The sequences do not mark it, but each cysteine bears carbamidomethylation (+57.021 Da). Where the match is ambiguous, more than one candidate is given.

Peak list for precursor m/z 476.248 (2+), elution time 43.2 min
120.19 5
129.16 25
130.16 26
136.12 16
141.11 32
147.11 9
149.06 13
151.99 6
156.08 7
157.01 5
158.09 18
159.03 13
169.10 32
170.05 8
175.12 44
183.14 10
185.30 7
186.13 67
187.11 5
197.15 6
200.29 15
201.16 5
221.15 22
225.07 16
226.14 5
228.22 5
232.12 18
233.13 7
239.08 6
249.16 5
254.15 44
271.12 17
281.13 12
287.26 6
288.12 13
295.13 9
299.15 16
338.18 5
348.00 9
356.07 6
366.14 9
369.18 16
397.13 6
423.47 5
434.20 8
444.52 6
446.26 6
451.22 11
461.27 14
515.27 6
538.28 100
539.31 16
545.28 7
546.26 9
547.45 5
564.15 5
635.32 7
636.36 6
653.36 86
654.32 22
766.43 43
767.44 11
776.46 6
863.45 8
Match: ANIDSYLR
P(correct): 0.99
PTMs: none
Chemical formula: C41H66N12O14
Theoretical neutral mass: 950.4821 Da
Bonds covered: 6 of 7
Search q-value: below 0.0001
Protein: Chorismate synthase (aroC, A0QWQ9)
Organism: Mycolicibacterium smegmatis
Fragment assignments:
136.12,immonium Y
158.09,a2 or y1-NH3
169.10,b2-NH3
175.12,y1
186.13,b2
271.12,a3 or y2-NH3
281.13,b3-H2O
288.12,y2
299.15,b3
397.13,b4-NH3
434.20,y3-NH3
451.22,y3
538.28,y4
539.31,y4 13C
635.32,y5-H2O
653.36,y5
654.32,y5 13C
766.43,y6
767.44,y6 13C
863.45,y7-NH3

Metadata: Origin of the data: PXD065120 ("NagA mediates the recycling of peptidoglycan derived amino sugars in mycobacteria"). The biological material was derived from Mycolicibacterium smegmatis. The protease used was trypsin. MS used: Orbitrap Fusion. Fragment tolerance: 0.5 m/z.